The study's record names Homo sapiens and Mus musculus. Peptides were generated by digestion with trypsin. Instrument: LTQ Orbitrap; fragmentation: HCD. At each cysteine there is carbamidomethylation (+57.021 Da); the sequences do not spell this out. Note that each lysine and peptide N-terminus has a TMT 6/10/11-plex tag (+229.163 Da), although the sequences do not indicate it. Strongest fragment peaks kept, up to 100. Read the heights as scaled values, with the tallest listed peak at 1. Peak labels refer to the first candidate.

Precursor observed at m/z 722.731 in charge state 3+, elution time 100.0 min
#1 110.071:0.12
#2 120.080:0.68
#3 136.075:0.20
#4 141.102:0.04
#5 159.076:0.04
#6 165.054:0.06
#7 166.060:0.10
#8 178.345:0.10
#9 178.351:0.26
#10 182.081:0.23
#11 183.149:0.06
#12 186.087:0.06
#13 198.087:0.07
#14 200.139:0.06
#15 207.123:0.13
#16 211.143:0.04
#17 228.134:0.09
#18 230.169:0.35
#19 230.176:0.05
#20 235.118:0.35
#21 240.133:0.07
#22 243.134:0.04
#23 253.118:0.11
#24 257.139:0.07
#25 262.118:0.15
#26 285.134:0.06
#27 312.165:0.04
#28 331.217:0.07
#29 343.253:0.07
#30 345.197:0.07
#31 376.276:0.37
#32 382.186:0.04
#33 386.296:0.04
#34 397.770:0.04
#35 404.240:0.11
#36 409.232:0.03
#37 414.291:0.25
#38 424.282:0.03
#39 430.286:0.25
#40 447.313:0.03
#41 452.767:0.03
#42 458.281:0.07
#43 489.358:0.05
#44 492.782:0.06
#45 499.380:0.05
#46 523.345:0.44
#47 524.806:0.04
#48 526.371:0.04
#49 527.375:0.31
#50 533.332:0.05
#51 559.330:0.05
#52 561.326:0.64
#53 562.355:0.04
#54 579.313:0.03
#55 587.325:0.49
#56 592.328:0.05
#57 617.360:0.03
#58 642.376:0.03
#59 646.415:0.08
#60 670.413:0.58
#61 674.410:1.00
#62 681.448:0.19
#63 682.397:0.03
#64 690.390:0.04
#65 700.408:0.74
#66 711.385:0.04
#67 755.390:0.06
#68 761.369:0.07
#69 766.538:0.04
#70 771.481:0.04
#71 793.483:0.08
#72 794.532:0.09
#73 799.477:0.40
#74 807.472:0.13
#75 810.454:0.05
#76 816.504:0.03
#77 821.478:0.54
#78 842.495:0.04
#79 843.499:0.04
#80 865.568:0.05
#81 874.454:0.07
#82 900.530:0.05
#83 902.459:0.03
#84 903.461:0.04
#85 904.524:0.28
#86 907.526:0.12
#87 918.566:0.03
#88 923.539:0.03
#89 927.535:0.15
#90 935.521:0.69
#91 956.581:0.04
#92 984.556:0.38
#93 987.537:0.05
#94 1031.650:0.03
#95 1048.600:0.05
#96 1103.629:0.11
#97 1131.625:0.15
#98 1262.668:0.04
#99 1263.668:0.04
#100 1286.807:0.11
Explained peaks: {"110.071": "Imm-H", "120.080": "Imm-F", "230.169": "intact tag", "345.197": "b1", "376.276": "y1", "382.186": "PHF internal", "404.240": "y4^2", "430.286": "a2", "452.767": "y5^2", "458.281": "b2", "523.345": "y2", "559.330": "a3", "587.325": "b3", "670.413": "y3", "682.397": "b4-H2O", "700.408": "b4", "771.481": "a5", "799.477": "b5", "807.472": "y4", "904.524": "y5", "927.535": "b6", "984.556": "b7", "1103.629": "a8", "1131.625": "b8", "1262.668": "b9", "1263.668": "b9+i"}
Top candidate: DLELVQGFMPHFFK [0.99]
Modifications: only the fixed ones; Formula: C98[13C]8H158N20[15N]2O24S; Intensity explained: 43%; Backbone bonds with an ion: 13 of 13; From protein: Plasminogen activator inhibitor 1 (Serpine1, P22777)